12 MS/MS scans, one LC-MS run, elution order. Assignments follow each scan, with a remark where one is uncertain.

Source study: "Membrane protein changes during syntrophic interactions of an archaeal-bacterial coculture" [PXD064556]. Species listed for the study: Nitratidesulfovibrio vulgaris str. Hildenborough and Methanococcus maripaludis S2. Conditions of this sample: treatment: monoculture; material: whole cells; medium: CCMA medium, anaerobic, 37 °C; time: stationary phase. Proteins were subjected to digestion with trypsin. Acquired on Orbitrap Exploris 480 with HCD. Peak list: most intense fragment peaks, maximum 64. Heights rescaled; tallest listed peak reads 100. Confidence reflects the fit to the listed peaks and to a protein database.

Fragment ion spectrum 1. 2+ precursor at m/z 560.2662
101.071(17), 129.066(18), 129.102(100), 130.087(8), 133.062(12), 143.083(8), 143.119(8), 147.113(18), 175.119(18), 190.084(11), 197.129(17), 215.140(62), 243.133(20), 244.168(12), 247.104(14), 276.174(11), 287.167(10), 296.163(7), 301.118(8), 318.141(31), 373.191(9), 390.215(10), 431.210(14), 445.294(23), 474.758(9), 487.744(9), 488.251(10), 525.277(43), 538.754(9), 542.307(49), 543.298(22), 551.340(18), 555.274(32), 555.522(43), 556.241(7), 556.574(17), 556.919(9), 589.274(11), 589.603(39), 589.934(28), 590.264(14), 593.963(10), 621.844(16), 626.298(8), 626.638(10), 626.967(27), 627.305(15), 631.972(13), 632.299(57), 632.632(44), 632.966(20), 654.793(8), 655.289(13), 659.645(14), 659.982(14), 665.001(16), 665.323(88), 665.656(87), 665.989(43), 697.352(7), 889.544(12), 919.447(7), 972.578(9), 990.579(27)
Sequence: unknown

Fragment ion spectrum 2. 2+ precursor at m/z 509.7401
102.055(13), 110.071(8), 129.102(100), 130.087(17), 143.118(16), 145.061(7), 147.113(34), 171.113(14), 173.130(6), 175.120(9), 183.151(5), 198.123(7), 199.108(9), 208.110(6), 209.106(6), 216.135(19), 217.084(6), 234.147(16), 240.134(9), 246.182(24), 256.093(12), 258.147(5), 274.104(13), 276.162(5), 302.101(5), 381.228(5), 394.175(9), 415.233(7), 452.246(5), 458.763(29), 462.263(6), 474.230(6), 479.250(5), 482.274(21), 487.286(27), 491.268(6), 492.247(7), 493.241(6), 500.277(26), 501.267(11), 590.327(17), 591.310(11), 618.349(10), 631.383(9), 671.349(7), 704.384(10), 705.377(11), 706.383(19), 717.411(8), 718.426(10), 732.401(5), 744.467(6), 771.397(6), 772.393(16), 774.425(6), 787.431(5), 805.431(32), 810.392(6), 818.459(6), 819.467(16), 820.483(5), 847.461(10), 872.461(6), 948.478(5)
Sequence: no confident match

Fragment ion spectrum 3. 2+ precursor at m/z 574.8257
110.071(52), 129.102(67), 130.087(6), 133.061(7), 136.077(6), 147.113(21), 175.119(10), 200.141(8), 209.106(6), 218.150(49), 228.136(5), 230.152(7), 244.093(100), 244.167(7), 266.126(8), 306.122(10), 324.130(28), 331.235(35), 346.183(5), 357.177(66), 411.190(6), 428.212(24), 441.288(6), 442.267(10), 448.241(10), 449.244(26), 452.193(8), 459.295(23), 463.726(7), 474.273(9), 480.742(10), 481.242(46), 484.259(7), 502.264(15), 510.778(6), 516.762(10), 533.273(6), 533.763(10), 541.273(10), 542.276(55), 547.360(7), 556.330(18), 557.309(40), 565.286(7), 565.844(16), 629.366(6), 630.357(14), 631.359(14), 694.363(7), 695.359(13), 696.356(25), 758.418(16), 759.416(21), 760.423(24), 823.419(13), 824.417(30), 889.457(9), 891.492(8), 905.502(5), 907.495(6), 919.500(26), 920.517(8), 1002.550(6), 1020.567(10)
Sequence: KTPNRYEIK
Reliability: weak, 60%
Close rivals: none found
What each peak is: 129.102 (y1-H2O+), 919.500 (y7+), 760.423 (b6+), 147.113 (y1+), 502.264 (y8-NH3++), 1020.567 (y8+), 889.457 (b7+), 230.152 (b2+), 510.778 (y8++), 136.077 (Y immonium), 1002.550 (b8+), 130.087 (y1-NH3+)

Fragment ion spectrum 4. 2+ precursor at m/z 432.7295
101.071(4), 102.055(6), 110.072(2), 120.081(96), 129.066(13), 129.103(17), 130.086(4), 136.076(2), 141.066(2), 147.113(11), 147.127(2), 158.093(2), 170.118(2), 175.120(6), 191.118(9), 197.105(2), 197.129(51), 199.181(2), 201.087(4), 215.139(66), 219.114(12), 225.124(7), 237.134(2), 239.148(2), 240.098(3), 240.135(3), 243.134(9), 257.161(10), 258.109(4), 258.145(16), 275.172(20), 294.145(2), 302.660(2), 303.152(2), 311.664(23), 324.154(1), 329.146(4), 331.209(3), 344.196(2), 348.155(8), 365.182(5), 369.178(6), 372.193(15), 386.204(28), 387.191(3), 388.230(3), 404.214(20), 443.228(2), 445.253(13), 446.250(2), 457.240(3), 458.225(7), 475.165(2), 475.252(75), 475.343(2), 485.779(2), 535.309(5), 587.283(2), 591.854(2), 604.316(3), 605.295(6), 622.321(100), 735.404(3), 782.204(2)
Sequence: EIFAEQK
Reliability: very strong, 98%
Close rivals: none found
Modifications: none; Share of listed intensity explained: 80%; Protein: Fibrillarin-like rRNA/tRNA 2'-O-methyltransferase (flpA, Q6LZM7)
What each peak is: 622.321 (y5+), 120.081 (F immonium), 475.252 (y4+), 215.139 (a2+), 386.204 (y3-H2O+), 311.664 (y5++), 275.172 (y2+), 404.214 (y3+), 129.103 (y1-H2O+), 258.145 (y2-NH3+), 372.193 (b3-H2O+), 219.114 (FA internal), 147.113 (y1+), 257.161 (y2-H2O+), 191.118 (FA-CO internal), 243.134 (b2+), 348.155 (FAE internal), 225.124 (b2-H2O+), 458.225 (y4-NH3+), 605.295 (y5-NH3+), 102.055 (a1+), 201.087 (AE internal), 258.109 (EQ internal), 329.146 (AEQ internal), 101.071 (Q immonium), 130.086 (y1-NH3+), 457.240 (y4-H2O+), 735.404 (y6+), 387.191 (y3-NH3+), 240.098 (EQ-H2O internal), 303.152 (y5-NH3++), 443.228 (b4-H2O+), 302.660 (y5-H2O++)

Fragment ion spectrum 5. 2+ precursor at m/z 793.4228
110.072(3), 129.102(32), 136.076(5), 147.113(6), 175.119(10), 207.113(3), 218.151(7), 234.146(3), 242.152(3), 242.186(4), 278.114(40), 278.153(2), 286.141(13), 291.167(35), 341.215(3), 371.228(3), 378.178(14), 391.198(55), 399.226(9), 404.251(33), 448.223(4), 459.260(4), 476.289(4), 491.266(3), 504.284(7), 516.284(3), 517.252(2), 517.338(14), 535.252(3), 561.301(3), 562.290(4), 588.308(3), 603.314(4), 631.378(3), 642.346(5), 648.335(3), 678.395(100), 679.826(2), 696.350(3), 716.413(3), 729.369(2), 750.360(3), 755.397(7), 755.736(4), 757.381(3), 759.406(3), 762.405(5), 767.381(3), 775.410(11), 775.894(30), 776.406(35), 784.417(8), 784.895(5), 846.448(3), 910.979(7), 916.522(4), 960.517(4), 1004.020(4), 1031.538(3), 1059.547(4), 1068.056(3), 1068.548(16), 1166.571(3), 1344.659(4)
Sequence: none found

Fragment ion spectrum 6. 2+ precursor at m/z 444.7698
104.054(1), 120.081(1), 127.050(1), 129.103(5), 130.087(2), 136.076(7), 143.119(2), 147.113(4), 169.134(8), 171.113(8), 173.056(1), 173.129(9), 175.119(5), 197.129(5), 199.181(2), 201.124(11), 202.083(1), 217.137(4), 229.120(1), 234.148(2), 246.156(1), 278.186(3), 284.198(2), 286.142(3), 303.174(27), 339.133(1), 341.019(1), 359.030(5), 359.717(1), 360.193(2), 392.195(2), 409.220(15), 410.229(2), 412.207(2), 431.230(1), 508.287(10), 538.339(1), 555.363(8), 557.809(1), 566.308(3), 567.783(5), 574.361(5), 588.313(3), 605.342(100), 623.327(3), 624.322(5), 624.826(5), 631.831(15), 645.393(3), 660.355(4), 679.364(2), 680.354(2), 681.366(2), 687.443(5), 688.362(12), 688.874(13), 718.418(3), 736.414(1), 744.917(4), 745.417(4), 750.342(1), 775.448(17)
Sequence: IGIPVYAR
Reliability: strong, 95%
Close rivals: none found
Modifications: none; Share of listed intensity explained: 57%; Protein: Orotidine 5'-phosphate decarboxylase (MMP1270, Q6LXS8)
What each peak is: 605.342 (y5+), 303.174 (y5++), 775.448 (y7+), 409.220 (y3+), 508.287 (y4+), 171.113 (b2+), 169.134 (PV-CO internal), 136.076 (Y immonium), 197.129 (PV internal), 175.119 (y1+), 588.313 (y5-NH3+), 360.193 (PVY internal), 143.119 (a2+), 284.198 (b3+), 392.195 (y3-NH3+), 431.230 (PVYA internal), 359.717 (y6++), 246.156 (y2+)

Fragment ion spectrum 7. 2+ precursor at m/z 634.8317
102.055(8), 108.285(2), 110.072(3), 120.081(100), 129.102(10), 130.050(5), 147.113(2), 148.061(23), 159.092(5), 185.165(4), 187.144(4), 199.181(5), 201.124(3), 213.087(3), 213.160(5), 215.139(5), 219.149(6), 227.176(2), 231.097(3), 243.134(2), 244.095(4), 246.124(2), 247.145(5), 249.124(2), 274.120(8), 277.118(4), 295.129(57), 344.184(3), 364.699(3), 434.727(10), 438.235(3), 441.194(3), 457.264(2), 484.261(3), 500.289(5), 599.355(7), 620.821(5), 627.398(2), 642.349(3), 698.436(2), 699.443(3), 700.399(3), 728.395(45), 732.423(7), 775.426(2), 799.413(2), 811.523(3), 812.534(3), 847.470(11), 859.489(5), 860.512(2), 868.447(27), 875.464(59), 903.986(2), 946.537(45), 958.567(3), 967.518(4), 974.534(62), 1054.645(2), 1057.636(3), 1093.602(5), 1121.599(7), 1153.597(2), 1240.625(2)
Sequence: RLTEVEFVFE
Reliability: strong, 90%
Close rivals: none found
Modifications: none; Share of listed intensity explained: 75%; Protein: LL-diaminopimelate aminotransferase (dapL, Q6LX26)
What each peak is: 120.081 (F immonium), 974.534 (b8+), 875.464 (b7+), 295.129 (y2+), 946.537 (a8+), 728.395 (b6+), 148.061 (y1+), 847.470 (a7+), 102.055 (E immonium), 1121.599 (b9+), 599.355 (b5+), 219.149 (FV-CO internal), 130.050 (y1-H2O+), 247.145 (FV internal), 500.289 (b4+), 215.139 (LT internal), 1093.602 (a9+), 277.118 (y2-H2O+), 187.144 (LT-CO internal), 364.699 (b6++), 231.097 (TE internal), 344.184 (LTE internal), 213.087 (TE-H2O internal), 700.399 (a6+), 438.235 (b7++)

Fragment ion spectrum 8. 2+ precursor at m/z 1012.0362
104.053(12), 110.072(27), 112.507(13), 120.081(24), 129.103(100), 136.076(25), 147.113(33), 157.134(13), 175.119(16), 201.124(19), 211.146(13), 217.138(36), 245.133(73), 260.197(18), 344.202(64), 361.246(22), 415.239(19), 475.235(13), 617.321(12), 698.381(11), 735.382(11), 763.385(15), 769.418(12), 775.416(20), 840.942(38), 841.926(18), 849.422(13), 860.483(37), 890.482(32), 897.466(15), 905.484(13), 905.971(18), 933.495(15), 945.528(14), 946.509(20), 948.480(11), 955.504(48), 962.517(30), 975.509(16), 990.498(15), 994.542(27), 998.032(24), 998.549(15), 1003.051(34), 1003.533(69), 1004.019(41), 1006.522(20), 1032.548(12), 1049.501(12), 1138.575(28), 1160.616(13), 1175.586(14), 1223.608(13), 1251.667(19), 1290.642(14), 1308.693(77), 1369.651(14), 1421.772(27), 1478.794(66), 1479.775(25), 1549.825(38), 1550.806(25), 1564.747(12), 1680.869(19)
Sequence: unknown

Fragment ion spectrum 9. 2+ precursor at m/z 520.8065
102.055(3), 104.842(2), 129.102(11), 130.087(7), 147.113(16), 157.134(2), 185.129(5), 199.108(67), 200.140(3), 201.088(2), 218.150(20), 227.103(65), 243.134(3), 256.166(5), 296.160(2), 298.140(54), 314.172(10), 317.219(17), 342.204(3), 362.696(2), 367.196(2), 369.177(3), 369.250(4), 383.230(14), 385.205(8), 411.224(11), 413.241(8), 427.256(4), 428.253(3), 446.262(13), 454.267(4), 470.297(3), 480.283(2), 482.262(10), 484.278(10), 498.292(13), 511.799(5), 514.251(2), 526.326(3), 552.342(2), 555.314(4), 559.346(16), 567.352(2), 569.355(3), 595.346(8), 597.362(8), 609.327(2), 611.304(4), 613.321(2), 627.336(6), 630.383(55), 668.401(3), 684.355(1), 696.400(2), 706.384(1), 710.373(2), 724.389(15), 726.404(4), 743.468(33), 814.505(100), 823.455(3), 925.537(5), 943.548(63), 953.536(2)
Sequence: unidentified

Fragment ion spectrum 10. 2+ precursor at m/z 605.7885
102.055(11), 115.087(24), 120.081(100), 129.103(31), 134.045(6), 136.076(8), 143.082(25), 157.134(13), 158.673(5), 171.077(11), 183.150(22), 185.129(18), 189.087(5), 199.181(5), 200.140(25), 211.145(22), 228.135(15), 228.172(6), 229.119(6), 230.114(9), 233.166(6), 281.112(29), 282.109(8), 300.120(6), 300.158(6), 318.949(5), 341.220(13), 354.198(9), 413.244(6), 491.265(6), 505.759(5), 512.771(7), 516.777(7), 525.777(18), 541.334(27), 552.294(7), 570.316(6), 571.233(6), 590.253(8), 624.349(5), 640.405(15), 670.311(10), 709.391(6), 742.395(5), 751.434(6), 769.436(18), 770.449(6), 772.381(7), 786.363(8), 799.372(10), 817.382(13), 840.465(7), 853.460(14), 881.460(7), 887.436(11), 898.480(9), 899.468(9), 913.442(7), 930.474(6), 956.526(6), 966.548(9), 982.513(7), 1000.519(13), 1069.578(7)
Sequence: TYFMYNIMK
Reliability: weak, 45%
Close rivals: none found
What each peak is: 120.081 (F immonium), 129.103 (y1-H2O+), 799.372 (y6+), 136.076 (Y immonium)

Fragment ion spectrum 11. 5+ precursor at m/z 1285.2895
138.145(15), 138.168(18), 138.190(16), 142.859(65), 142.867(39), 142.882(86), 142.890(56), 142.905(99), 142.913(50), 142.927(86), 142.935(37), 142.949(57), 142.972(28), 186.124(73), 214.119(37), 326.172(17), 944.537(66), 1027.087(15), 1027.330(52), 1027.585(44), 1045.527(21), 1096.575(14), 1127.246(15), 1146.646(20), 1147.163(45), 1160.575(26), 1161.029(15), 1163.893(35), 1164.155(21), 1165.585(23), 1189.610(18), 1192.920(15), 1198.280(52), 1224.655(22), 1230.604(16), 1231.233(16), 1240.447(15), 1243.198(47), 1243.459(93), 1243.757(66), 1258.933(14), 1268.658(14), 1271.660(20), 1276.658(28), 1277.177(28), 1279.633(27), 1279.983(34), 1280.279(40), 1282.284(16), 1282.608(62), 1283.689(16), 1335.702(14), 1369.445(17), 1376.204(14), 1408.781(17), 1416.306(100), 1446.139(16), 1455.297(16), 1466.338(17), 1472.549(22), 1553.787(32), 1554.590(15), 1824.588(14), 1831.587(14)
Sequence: no peptide assigned

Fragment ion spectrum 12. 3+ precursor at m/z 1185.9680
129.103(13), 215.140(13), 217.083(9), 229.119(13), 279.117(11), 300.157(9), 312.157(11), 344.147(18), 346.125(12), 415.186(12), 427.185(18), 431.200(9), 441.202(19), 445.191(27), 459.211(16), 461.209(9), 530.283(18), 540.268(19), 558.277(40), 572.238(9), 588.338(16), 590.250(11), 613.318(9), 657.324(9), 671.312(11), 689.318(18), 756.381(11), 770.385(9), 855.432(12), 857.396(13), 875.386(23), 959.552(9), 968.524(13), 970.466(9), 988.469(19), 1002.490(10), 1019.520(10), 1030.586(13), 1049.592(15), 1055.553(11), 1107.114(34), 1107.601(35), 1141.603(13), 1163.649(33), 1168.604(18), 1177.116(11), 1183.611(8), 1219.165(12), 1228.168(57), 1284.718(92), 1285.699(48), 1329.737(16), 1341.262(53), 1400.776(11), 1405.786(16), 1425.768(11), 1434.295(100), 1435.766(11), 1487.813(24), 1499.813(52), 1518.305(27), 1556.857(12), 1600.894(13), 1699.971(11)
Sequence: not identified